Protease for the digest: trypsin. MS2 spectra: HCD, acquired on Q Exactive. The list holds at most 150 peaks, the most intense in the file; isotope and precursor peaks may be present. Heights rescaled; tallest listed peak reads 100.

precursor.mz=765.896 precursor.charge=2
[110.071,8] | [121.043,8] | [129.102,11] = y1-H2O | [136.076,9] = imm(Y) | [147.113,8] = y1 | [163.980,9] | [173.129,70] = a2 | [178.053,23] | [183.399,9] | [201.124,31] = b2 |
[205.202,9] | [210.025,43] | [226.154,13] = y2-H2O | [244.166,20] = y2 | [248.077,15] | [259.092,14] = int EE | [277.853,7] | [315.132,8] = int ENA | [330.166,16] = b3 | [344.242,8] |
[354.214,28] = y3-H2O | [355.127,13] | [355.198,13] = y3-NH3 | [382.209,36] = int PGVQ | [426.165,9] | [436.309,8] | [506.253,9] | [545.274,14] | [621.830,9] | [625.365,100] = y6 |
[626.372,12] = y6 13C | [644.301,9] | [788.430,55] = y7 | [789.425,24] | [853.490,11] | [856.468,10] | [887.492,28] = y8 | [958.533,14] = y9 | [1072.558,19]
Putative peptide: SIEENAVYPGVQPK
Confidence: secure, 99%
Elemental formula: C68H107N17O23
Share of listed intensity explained: 64%
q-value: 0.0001
Measured neutral mass: 1529.777 Da